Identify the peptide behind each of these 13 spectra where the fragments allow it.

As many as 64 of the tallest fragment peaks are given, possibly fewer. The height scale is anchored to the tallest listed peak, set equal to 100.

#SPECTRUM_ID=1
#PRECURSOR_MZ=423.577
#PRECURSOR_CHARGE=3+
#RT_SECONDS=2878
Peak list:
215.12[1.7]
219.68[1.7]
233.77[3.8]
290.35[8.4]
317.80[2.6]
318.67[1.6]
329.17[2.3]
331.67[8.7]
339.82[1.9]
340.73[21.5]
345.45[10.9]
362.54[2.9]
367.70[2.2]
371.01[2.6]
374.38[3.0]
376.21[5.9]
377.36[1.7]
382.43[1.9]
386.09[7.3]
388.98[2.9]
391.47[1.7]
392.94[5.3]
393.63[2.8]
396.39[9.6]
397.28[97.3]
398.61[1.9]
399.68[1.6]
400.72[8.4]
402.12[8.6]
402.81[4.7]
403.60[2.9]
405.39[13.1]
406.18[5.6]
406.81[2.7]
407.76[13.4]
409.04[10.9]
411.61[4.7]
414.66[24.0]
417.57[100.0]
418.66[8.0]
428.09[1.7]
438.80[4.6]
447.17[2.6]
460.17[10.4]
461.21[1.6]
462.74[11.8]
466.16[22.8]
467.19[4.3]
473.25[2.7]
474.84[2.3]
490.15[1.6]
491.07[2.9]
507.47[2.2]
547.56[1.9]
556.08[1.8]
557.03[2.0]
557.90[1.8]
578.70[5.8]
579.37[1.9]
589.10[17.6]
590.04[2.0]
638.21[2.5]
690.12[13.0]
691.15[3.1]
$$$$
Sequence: (tmt)-VHLTEN(deam)GLR [0.99]
Precursor neutral mass: 1267.709 Da; Residues whose order the peaks leave open: G7-R9
Fragment ions: 460.17 is y(4), 589.10 is y(5), 690.12 is y(6), 402.12 is y(7)^2, 329.17 is b(1), 466.16 is b(2), 290.35 is b(3)^2, 340.73 is b(4)^2, 405.39 is b(5)^2, 462.74 is b(6)^2, 331.67 is b(4)-H2O^2, 396.39 is b(5)-H2O^2, 417.57 is parent-H2O^3, 461.21 is y(4) iso1, 467.19 is b(2) iso1, 590.04 is y(5) iso1, 691.15 is y(6) iso1

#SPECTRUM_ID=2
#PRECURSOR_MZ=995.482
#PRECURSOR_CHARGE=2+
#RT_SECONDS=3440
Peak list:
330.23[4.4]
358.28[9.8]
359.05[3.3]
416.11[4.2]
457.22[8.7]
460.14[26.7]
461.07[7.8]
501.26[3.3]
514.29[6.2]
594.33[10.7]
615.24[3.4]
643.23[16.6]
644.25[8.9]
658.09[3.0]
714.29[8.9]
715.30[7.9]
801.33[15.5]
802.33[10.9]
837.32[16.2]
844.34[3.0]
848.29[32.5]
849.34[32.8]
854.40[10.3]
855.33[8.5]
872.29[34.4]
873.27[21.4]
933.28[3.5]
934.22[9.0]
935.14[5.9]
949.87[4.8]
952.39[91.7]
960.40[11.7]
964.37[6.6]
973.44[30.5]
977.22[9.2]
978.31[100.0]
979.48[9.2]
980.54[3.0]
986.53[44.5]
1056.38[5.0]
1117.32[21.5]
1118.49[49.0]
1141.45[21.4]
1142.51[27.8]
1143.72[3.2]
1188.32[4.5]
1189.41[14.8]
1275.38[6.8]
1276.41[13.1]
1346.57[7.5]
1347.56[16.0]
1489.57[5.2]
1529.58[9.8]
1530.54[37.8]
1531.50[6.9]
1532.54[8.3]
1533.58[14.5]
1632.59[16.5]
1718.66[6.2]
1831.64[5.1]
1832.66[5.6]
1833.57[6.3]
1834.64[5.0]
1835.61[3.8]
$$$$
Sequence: (tmt)-QVGEASAPGDC(cam)LDSTPR isolated at M+1 [0.99]
Precursor neutral mass: 1988.949 Da (M+1 peak); Residues whose order the peaks leave open: P8-D10, C11-D13, S14-R17
Fragment ions: 460.14 is y(4), 848.29 is y(7), 1117.32 is y(10), 1188.32 is y(11), 1275.38 is y(12), 1346.57 is y(13), 1532.54 is y(15), 358.28 is b(1), 457.22 is b(2), 514.29 is b(3), 643.23 is b(4), 714.29 is b(5), 801.33 is b(6), 872.29 is b(7), 1141.45 is b(10), 1529.58 is b(13), 854.40 is b(7)-H2O, 952.39 is b(8)-NH3, 330.23 is a(1), 615.24 is a(4), 844.34 is a(7), 461.07 is y(4) iso1, 644.25 is b(4) iso1, 873.27 is b(7) iso1

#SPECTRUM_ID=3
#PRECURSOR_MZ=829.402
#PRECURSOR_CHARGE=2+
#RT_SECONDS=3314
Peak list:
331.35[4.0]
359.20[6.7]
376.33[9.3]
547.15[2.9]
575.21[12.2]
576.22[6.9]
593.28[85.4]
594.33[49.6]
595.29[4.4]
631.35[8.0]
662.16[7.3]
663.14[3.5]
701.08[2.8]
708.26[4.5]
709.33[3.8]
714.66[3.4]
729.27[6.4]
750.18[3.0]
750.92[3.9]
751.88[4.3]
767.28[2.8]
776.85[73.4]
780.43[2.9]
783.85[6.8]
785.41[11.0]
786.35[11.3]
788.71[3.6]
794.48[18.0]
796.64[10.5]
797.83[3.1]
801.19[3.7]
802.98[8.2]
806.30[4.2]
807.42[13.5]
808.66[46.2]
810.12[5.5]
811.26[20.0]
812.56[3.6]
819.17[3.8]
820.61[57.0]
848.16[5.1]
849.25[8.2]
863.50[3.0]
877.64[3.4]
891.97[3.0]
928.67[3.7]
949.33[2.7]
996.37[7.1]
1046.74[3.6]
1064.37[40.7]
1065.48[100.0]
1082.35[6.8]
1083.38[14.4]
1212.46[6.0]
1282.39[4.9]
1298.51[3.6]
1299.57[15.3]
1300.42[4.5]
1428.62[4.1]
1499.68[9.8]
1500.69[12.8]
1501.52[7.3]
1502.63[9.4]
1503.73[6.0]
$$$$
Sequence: (tmt)-ESESWTDGC(cam)K(tmt) isolated at M+1 [0.99]
Precursor neutral mass: 1656.789 Da (M+1 peak); Residues whose order the peaks leave open: S2-E3, W5-T6, G8-C9
Fragment ions: 376.33 is y(1), 593.28 is y(3), 708.26 is y(4), 1082.35 is y(7), 1298.51 is y(9), 575.21 is b(3), 662.16 is b(4), 949.33 is b(6), 1064.37 is b(7), 547.15 is a(3), 663.14 is b(4) iso1

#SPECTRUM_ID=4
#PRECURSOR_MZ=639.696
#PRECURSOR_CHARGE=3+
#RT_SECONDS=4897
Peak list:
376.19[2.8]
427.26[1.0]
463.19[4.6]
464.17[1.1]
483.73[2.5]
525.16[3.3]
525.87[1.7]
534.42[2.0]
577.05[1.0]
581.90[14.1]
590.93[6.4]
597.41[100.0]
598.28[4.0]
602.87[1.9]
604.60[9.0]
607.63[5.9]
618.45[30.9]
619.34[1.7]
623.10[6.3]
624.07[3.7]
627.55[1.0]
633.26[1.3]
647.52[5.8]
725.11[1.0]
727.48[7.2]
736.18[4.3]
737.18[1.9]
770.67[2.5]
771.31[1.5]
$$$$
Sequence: (tmt)-GDHSVQLTLLC(cam)SK(tmt) isolated at M+1 [0.99]
Precursor neutral mass: 1916.066 Da (M+1 peak); Residues whose order the peaks leave open: G1-L7
Fragment ions: 376.19 is y(1), 463.19 is y(2), 623.10 is y(3), 736.18 is y(4), 483.73 is b(7)^2, 534.42 is b(8)^2, 590.93 is b(9)^2, 647.52 is b(10)^2, 727.48 is b(11)^2, 770.67 is b(12)^2, 581.90 is b(9)-H2O^2, 464.17 is y(2) iso1, 737.18 is y(4) iso1

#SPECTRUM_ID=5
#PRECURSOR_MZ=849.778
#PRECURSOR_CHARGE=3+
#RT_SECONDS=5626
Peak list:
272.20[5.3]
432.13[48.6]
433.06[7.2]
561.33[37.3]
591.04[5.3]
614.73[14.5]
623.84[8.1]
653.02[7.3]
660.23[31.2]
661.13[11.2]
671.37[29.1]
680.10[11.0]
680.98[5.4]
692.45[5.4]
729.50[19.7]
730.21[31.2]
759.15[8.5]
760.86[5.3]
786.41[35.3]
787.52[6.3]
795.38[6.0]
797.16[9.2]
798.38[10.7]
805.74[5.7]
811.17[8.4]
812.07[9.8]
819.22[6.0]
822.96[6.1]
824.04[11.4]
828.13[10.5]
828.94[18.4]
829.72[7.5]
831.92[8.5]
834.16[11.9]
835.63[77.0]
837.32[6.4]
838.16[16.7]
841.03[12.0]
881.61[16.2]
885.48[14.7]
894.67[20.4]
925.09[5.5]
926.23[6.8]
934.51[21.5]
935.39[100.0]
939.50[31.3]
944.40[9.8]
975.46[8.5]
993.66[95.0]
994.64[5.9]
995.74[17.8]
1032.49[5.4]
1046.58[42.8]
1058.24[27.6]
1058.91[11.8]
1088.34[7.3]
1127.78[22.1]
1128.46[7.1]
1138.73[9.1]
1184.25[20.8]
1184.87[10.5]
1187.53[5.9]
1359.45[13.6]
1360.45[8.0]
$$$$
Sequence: (tmt)-NPEQVSFNTIVIESVVEC(cam)PR isolated at M+1 [0.98]
Precursor neutral mass: 2546.312 Da (M+1 peak); Residues whose order the peaks leave open: N1-Q4, V5-S6, F7-I10, E13-S14, P19-R20
Fragment ions: 272.20 is y(2), 432.13 is y(3), 561.33 is y(4), 660.23 is y(5), 759.15 is y(6), 975.46 is y(8), 1088.34 is y(9), 1187.53 is y(10), 831.92 is y(14)^2, 925.09 is y(16)^2, 1359.45 is b(10), 730.21 is b(11)^2, 786.41 is b(12)^2, 894.67 is b(14)^2, 944.40 is b(15)^2, 993.66 is b(16)^2, 1058.24 is b(17)^2, 692.45 is y(12)-H2O^2, 822.96 is y(14)-H2O^2, 1128.46 is b(8)-NH3, 671.37 is b(10)-H2O^2, 885.48 is b(14)-H2O^2, 680.10 is b(10)^2 or b(4)-H2O, 433.06 is y(3) iso1, 661.13 is y(5) iso1, 1360.45 is b(10) iso1

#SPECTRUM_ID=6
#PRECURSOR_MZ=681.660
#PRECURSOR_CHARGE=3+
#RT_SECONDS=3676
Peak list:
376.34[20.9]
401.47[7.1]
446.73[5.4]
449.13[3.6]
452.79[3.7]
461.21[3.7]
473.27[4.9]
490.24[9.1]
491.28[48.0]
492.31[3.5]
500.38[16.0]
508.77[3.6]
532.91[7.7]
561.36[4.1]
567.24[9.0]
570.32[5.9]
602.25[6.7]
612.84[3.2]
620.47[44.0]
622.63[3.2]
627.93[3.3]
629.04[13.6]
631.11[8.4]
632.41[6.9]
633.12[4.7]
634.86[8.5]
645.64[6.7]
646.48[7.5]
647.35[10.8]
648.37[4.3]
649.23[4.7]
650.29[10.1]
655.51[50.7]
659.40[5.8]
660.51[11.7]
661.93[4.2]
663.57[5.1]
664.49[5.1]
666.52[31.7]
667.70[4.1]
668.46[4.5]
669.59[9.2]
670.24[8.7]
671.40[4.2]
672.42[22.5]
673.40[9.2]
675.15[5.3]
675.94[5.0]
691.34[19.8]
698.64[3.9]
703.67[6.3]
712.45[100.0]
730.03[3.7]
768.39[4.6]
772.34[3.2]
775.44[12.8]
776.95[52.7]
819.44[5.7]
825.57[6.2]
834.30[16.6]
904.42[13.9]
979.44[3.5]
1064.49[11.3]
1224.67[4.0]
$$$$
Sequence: (tmt)-NGVFQEC(cam)C(cam)QAEDK(tmt) [0.99]
Precursor neutral mass: 2041.958 Da; Residues whose order the peaks leave open: N1-V3
Fragment ions: 376.34 is y(1), 491.28 is y(2), 620.47 is y(3), 691.34 is y(4), 819.44 is y(5), 979.44 is y(6), 490.24 is y(6)^2, 570.32 is y(7)^2, 634.86 is y(8)^2, 772.34 is y(10)^2, 500.38 is b(3), 647.35 is b(4), 775.44 is b(5), 904.42 is b(6), 452.79 is b(6)^2, 1064.49 is b(7), 532.91 is b(7)^2, 1224.67 is b(8), 612.84 is b(8)^2, 712.45 is b(10)^2, 776.95 is b(11)^2, 834.30 is b(12)^2, 473.27 is y(2)-H2O, 492.31 is y(2) iso1, 648.37 is b(4) iso1

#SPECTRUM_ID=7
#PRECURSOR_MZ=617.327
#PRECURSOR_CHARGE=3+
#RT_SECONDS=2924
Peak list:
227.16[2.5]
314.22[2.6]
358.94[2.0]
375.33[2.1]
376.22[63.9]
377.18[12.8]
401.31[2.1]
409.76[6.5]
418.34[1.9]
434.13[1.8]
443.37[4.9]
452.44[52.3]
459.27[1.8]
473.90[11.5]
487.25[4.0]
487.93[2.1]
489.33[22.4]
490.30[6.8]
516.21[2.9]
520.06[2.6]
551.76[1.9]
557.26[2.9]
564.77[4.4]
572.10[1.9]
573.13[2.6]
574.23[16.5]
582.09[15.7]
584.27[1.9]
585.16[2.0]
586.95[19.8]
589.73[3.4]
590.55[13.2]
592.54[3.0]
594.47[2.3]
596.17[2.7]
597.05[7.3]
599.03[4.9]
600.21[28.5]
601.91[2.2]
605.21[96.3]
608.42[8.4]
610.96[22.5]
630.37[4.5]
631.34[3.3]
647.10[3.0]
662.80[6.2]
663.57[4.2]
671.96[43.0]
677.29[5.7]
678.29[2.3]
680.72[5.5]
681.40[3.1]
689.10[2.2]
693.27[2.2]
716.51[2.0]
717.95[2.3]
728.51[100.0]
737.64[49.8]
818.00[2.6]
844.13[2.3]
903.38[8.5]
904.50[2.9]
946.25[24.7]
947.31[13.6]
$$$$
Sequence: (tmt)-SENEEQPESTLK(tmt) isolated at M+1 [0.99]
Precursor neutral mass: 1848.959 Da (M+1 peak); Residues whose order the peaks leave open: S1-E4, P7-E8
Fragment ions: 376.22 is y(1), 489.33 is y(2), 590.55 is y(3), 677.29 is y(4), 903.38 is y(6), 452.44 is y(6)^2, 516.21 is y(7)^2, 689.10 is b(4), 946.25 is b(6), 473.90 is b(6)^2, 586.95 is b(8)^2, 630.37 is b(9)^2, 680.72 is b(10)^2, 737.64 is b(11)^2, 671.96 is b(10)-H2O^2, 728.51 is b(11)-H2O^2, 610.96 is parent-H2O^3, 377.18 is y(1) iso1, 490.30 is y(2) iso1, 678.29 is y(4) iso1, 904.50 is y(6) iso1, 947.31 is b(6) iso1

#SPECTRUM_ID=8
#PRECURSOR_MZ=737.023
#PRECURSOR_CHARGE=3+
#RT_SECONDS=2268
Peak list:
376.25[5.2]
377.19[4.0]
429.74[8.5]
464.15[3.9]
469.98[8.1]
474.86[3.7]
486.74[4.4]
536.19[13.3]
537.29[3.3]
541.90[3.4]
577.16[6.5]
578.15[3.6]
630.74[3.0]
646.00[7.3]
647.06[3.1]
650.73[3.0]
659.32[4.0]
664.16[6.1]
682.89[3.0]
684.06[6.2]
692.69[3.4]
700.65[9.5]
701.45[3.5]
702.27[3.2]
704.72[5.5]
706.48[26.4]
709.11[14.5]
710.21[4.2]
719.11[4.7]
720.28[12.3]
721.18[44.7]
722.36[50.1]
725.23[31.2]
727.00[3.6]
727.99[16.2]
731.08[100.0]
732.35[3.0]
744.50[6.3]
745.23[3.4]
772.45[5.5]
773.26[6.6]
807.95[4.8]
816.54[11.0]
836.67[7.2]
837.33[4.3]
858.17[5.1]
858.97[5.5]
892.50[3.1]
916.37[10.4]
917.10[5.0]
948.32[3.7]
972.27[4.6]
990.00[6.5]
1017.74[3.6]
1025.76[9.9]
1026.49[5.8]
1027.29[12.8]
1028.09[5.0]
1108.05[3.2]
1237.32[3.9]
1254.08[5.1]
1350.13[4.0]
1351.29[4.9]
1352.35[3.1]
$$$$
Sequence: (tmt)-FSLC(cam)PGGC(cam)QNHGQC(cam)K(tmt) isolated at M+1 [0.99]
Precursor neutral mass: 2208.047 Da (M+1 peak); Residues whose order the peaks leave open: C4-G6, C8-Q9
Fragment ions: 376.25 is y(1), 536.19 is y(2), 664.16 is y(3), 721.18 is y(4), 858.17 is y(5), 429.74 is y(5)^2, 972.27 is y(6), 630.74 is y(8)^2, 659.32 is y(9)^2, 816.54 is y(12)^2, 916.37 is y(14)^2, 464.15 is b(2), 577.16 is b(3), 948.32 is b(7), 836.67 is b(13)^2, 727.99 is y(11)-NH3^2, 709.11 is a(4), 537.29 is y(2) iso1

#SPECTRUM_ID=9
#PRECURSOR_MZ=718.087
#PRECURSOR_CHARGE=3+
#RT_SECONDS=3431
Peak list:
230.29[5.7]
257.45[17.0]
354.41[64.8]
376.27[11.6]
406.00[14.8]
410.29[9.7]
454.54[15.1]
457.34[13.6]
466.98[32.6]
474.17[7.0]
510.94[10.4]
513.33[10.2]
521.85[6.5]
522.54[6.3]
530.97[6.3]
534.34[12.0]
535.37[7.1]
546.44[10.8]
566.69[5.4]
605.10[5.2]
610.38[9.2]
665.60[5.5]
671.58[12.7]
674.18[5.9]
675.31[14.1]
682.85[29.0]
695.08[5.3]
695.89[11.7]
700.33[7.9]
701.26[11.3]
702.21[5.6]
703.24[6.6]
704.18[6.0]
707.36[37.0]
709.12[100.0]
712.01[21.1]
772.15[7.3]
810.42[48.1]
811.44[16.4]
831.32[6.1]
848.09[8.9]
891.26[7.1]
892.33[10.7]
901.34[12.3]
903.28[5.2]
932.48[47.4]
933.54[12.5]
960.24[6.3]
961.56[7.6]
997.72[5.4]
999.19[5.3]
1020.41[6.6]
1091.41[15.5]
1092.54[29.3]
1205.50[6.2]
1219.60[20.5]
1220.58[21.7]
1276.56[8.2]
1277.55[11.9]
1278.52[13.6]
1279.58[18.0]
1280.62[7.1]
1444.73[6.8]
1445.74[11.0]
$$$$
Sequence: (tmt)-VQPQQPLAQPQPPHK(tmt) isolated at M+1 [0.99]
Precursor neutral mass: 2151.239 Da (M+1 peak); Residues whose order the peaks leave open: V1-Q2, P3-Q5, P6-L7, P10-Q11
Fragment ions: 376.27 is y(1), 513.33 is y(2), 707.36 is y(4), 932.48 is y(6), 466.98 is y(6)^2, 530.97 is y(7)^2, 671.58 is y(10)^2, 848.09 is y(13)^2, 457.34 is b(2), 810.42 is b(5), 1020.41 is b(7), 510.94 is b(7)^2, 546.44 is b(8)^2, 1219.60 is b(9), 1444.73 is b(11), 521.85 is y(7)-H2O^2, 354.41 is y(7)^3 or y(4)^2, 610.38 is y(3) or b(9)^2, 712.01 is parent-H2O^3, 811.44 is b(5) iso1, 933.54 is y(6) iso1

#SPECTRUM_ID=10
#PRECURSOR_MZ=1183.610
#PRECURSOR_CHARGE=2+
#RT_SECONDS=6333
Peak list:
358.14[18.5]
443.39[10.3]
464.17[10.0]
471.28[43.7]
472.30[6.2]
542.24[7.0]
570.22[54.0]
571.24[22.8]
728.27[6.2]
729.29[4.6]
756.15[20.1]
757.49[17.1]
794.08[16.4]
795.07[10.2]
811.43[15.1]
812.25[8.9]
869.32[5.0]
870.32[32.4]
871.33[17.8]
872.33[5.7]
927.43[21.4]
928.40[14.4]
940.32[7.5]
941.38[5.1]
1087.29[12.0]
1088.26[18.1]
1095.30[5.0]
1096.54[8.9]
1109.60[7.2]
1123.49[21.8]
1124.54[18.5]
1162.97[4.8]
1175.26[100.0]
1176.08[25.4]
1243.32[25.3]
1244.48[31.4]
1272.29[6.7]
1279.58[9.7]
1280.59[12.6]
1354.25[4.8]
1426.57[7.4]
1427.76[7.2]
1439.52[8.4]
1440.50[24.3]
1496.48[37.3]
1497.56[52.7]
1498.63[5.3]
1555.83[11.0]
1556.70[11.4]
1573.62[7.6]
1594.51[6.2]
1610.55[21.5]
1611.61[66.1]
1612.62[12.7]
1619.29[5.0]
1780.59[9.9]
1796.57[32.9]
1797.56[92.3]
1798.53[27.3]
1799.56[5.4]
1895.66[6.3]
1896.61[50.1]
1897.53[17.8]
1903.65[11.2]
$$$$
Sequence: (tmt)-QIVWNGPVGVFEW(diox)EAFAR [0.80]; or none of these [0.20]
Precursor neutral mass: 2365.205 Da
Fragment ions: 464.17 is y(4), 811.43 is y(6), 940.32 is y(7), 1087.29 is y(8), 1243.32 is y(10), 1439.52 is y(12), 1496.48 is y(13), 1610.55 is y(14), 1796.57 is y(15), 1895.66 is y(16), 358.14 is b(1), 471.28 is b(2), 570.22 is b(3), 756.15 is b(4), 870.32 is b(5), 927.43 is b(6), 1123.49 is b(8), 1279.58 is b(10), 1426.57 is b(11), 1555.83 is b(12), 794.08 is y(6)-NH3, 443.39 is a(2), 542.24 is a(3), 728.27 is a(4), 1095.30 is a(8), 1175.26 is parent-NH3^2, 472.30 is b(2) iso1, 571.24 is b(3) iso1, 795.07 is y(6)-NH3 iso1, 812.25 is y(6) iso1, 871.33 is b(5) iso1, 928.40 is b(6) iso1, 941.38 is y(7) iso1, 1124.54 is b(8) iso1, 1427.76 is b(11) iso1, 1556.70 is b(12) iso1

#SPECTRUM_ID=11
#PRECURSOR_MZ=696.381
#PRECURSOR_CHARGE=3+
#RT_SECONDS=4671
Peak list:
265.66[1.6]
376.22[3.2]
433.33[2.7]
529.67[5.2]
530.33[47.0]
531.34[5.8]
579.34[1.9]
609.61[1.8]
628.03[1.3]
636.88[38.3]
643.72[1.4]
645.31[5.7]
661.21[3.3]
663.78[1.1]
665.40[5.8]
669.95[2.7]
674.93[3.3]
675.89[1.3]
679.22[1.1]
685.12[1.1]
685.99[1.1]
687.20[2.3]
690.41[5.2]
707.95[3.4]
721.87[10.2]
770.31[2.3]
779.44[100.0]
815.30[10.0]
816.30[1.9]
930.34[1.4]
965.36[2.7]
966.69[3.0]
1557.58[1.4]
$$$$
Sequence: (tmt)-NRPSSISWDGLDPGK(tmt) [0.99]
Precursor neutral mass: 2086.121 Da; Residues whose order the peaks leave open: N1-D9
Fragment ions: 376.22 is y(1), 433.33 is y(2), 530.33 is y(3), 645.31 is y(4), 815.30 is y(6), 636.88 is b(9)^2, 665.40 is b(10)^2, 721.87 is b(11)^2, 779.44 is b(12)^2, 770.31 is b(12)-H2O^2, 690.41 is parent-H2O^3, 531.34 is y(3) iso1, 816.30 is y(6) iso1

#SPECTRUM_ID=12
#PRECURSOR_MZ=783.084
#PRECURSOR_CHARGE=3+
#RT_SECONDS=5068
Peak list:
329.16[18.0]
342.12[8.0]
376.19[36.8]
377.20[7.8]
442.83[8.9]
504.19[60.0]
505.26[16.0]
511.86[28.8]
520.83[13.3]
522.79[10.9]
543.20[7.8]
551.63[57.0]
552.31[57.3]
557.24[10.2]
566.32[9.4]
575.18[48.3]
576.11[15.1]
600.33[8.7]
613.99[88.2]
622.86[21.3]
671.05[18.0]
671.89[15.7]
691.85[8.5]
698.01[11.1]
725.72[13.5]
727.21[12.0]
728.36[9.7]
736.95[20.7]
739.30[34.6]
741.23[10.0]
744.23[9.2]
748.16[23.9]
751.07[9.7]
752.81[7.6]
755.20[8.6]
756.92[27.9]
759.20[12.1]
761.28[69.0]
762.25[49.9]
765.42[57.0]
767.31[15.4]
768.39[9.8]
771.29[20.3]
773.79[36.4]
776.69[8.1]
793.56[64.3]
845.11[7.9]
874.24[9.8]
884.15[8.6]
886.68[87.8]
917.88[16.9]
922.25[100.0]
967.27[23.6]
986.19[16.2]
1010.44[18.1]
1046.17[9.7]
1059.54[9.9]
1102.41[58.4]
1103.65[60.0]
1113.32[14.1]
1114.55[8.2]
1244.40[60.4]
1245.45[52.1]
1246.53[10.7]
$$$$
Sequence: (tmt)-VPAGNTDC(cam)SLPMIWAQK(tmt) isolated at M+1 [0.99]
Precursor neutral mass: 2346.230 Da (M+1 peak); Residues whose order the peaks leave open: P2-C8
Fragment ions: 376.19 is y(1), 504.19 is y(2), 575.18 is y(3), 761.28 is y(4), 874.24 is y(5), 1102.41 is y(7), 551.63 is y(7)^2, 329.16 is b(1), 522.79 is b(8)^2, 566.32 is b(9)^2, 1244.40 is b(10), 622.86 is b(10)^2, 671.05 is b(11)^2, 736.95 is b(12)^2, 793.56 is b(13)^2, 886.68 is b(14)^2, 922.25 is b(15)^2, 744.23 is y(4)-NH3, 1113.32 is b(9)-H2O, 557.24 is y(3)-H2O or b(9)-H2O^2, 776.69 is parent-H2O^3, 377.20 is y(1) iso1, 505.26 is y(2) iso1, 576.11 is y(3) iso1, 1245.45 is b(10) iso1

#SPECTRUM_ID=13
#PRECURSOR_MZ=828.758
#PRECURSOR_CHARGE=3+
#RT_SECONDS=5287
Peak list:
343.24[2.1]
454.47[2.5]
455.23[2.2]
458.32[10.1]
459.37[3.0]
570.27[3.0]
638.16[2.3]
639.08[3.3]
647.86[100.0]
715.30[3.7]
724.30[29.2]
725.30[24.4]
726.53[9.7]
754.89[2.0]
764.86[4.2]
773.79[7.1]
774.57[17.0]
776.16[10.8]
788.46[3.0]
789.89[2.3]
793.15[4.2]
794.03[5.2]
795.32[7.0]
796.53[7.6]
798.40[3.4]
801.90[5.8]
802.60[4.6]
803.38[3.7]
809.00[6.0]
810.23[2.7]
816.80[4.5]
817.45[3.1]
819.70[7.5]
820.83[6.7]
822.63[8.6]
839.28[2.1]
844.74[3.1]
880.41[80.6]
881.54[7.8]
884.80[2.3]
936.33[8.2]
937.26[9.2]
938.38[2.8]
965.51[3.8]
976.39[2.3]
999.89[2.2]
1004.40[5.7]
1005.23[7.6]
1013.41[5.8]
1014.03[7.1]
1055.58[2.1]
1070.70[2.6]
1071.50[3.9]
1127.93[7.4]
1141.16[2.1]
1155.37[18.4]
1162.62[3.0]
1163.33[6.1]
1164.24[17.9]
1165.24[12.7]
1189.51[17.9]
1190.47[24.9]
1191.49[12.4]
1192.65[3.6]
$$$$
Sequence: (tmt)-LDQEEMVDK(tmt)PDIGSYER isolated at M+2 [0.98]
Precursor neutral mass: 2483.252 Da (M+2 peak); Residues whose order the peaks leave open: Q3-E4, E5-D8, I12-R17
Fragment ions: 724.30 is y(6), 839.28 is y(7), 936.33 is y(8), 1070.70 is y(16)^2, 343.24 is b(1), 458.32 is b(2), 715.30 is b(4), 1189.51 is b(8), 822.63 is b(10)^2, 880.41 is b(11)^2, 459.37 is b(2) iso1

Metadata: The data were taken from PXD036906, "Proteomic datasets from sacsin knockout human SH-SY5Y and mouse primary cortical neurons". The sample is from Mus musculus. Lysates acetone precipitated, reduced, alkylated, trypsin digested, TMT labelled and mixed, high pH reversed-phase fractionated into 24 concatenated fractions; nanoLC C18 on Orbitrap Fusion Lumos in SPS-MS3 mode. The proteins had been digested by trypsin. How were the ions fragmented? By CID. The fragment scans are low resolution (about ±0.5 m/z).